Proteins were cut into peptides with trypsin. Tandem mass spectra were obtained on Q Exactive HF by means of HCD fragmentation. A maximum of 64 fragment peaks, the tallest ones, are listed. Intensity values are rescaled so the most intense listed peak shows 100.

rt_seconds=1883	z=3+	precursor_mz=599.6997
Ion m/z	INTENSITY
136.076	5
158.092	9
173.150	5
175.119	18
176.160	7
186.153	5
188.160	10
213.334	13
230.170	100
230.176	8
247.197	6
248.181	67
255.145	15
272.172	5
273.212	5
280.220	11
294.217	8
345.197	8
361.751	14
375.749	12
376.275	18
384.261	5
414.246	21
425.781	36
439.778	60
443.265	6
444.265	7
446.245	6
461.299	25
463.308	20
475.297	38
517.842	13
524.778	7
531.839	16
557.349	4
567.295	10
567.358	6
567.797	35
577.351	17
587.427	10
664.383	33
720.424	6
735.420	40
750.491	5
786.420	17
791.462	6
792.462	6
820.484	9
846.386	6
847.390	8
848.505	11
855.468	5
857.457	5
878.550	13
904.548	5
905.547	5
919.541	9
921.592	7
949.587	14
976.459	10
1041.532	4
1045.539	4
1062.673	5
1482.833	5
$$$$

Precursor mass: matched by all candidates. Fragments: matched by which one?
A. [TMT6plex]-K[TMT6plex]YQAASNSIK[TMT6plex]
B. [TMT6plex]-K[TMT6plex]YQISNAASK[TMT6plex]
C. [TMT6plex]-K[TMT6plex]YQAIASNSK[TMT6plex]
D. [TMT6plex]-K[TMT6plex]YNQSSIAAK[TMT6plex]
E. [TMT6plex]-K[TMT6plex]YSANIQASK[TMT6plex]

Option C, [TMT6plex]-K[TMT6plex]YQAIASNSK[TMT6plex]. b and y ions matched to peaks: 11 for A, 9 for B, 18 for C, 5 for D and 6 for E.

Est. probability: 99%
Identified fragments: imm(Y) (136.076), tag ion (230.170), b1^2 (294.217), b2^2 (375.749), y1 (376.275), b3^2 (439.778), y2 (463.308), b4^2 (475.297), b5^2 (531.839), b6^2 (567.358), y3 (577.351), b1 (587.427), y4 (664.383), y5 (735.420), b2 (750.491), y6 (848.505), b3 (878.550), y7 (919.541), a4 (921.592), b4 (949.587), b5 (1062.673)